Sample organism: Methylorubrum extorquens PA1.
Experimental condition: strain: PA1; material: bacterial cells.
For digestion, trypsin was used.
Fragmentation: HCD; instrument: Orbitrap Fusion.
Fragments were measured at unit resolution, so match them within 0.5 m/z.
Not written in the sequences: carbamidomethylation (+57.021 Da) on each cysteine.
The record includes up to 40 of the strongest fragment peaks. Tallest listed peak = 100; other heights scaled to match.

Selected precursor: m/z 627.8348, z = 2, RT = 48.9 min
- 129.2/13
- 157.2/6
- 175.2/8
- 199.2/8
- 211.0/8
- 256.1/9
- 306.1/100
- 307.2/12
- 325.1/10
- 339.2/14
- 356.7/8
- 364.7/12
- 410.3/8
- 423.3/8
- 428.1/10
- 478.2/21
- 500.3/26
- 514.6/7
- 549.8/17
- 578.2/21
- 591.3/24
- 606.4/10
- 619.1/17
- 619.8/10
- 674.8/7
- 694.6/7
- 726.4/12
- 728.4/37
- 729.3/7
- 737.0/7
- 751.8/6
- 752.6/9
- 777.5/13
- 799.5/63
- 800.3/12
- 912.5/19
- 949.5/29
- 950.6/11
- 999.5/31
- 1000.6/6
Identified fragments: a2 (129.2) | y1 (175.2) | b3 (256.1) | y2 (306.1) | b4-H2O (325.1) | y6²⁺ (364.7) | y4 (478.2) | y9²⁺ (500.3) | y10²⁺ (549.8) | y11²⁺ (578.2) | y5 (591.3) | precursor-H2O²⁺ (619.1) | y6 (728.4) | y6 iso1 (729.3) | b8 (777.5) | y7 (799.5) | y7 iso1 (800.3) | y8 (912.5) | b10 (949.5) | b10 iso1 (950.6) | y9 (999.5) | y9 iso1 (1000.6)
Candidate peptides:
- VGVSIAHLGDMR, 99%
Mods: none; Precursor mass error: +0.0 ppm; Intensity explained: 76%; Bonds covered: 10 of 11; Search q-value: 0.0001